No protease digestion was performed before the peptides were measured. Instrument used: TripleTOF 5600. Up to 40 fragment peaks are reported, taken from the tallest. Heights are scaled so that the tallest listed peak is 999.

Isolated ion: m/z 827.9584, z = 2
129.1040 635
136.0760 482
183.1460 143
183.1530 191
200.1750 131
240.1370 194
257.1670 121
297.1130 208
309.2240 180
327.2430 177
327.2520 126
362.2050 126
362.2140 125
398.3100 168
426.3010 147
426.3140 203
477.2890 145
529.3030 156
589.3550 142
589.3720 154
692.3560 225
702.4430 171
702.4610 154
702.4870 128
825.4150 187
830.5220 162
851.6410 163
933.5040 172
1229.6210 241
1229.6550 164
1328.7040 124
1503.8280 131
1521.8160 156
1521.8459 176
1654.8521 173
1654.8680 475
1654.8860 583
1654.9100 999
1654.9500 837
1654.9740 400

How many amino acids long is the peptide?
Its length is 14 residues.

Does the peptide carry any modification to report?
No modification to report.

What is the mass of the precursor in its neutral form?
Evaluating 2 × (m/z − 1.00728) gives 1653.902 Da.

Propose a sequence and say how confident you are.
KVVVYLQKLDTAYD
Conf.: firm, 99%

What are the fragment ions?
297.1130 is y2 | 825.4150 is y7 | 1229.6210 is y10 | 1328.7040 is y11 | 327.2430 is b3 | 426.3010 is b4 | 589.3720 is b5 | 702.4610 is b6 | 830.5220 is b7 | 1521.8459 is b13 | 309.2240 is b3-H2O | 1503.8280 is b13-H2O | 200.1750 is a2 | 362.2140 is internal-VVY | 136.0760 is Imm-Y

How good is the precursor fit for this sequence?
m/z calculated: 827.9562. Resulting error: +2.7 ppm.

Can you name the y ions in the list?
y2, y7, y10 and y11.